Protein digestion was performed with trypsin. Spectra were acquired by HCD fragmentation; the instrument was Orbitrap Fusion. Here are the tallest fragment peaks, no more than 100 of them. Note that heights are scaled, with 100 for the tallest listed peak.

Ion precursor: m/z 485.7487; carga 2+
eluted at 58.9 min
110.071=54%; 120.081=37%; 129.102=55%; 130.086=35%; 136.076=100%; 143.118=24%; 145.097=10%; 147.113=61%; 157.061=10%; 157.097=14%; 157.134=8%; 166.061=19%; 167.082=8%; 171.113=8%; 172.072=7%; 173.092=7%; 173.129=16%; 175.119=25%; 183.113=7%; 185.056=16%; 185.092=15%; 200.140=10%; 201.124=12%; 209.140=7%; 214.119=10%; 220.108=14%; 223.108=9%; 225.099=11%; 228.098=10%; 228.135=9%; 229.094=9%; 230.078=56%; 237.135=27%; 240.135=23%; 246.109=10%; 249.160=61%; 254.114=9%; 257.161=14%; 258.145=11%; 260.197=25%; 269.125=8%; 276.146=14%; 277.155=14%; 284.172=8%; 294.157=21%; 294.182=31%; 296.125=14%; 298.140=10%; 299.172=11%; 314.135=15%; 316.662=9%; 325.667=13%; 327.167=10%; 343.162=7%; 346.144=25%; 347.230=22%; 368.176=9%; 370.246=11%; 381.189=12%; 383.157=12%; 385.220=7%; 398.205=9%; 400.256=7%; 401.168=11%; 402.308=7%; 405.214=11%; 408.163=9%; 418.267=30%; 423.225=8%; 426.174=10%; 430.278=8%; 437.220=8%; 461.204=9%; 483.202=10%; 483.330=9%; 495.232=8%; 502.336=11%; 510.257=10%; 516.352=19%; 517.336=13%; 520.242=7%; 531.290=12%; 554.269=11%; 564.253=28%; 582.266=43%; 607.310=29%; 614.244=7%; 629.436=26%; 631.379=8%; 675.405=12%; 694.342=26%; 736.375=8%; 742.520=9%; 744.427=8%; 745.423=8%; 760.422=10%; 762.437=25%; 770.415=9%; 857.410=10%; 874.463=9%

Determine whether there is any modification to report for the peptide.
The answer is no.

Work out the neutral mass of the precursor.
Result 969.483 Da; calc: (m/z − 1.00728) × 2.

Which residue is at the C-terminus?
Lysine (K).

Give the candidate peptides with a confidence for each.
IYSPSEFK
Confidence: very strong, 99%

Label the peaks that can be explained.
imm Y = 136.08, y1 = 147.11, a2 = 249.16, y1-H2O = 129.10, imm F = 120.08, y1-NH3 = 130.09, y2 = 294.18, y5 = 607.31, y6 = 694.34, internal-PSE = 314.14, internal-PSE-H2O = 296.13, b2 = 277.16, internal-SPSE = 401.17, y3-H2O = 405.21, y4 = 510.26, y7 = 857.41, internal-PSEF = 461.20, y3 = 423.23